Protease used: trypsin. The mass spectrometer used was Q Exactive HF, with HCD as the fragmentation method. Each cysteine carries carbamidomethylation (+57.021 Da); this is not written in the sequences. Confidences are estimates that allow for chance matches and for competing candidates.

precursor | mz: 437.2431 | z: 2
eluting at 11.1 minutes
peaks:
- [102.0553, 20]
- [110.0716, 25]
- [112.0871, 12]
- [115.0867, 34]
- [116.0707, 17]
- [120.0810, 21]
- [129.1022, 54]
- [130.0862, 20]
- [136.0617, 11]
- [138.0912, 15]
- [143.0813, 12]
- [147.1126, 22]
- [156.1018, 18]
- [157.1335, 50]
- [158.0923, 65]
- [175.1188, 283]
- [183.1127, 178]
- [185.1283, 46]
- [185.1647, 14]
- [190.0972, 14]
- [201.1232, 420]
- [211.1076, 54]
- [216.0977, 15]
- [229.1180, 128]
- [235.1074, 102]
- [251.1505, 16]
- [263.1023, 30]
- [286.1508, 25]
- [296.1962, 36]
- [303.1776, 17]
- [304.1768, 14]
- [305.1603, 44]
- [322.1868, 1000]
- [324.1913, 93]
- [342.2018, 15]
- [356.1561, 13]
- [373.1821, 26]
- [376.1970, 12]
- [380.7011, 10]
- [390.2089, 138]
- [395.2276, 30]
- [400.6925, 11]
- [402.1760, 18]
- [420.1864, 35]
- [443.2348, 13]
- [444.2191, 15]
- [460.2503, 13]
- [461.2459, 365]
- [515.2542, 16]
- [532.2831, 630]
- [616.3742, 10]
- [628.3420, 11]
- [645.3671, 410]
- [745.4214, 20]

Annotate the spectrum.
102.0553 is a1+, 112.0871 is R-NH3 immonium, 115.0867 is internal-AA-CO, 143.0813 is internal-AA, 157.1335 is internal-IA-CO, 158.0923 is y1-NH3+, 175.1188 is y1+, 185.1283 is internal-IA, 201.1232 is a2+, 211.1076 is b2-H2O+, 216.0977 is internal-SQ, 229.1180 is b2+, 286.1508 is y2-NH3+, 303.1776 is y2+, 324.1913 is b3-H2O+, 342.2018 is b3+, 373.1821 is y3-NH3+, 390.2089 is y3+, 395.2276 is b4-H2O+, 443.2348 is y4-H2O+, 444.2191 is y4-NH3+, 461.2459 is y4+, 515.2542 is y5-NH3+, 532.2831 is y5+, 628.3420 is y6-NH3+, 645.3671 is y6+

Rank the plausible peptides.
EVIAASQR
Confidence: 99%
Alternative assignments: n/a

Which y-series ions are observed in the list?
y1, y2, y3, y4, y5 and y6.

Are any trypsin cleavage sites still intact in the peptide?
It has none.

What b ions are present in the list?
b2 and b3.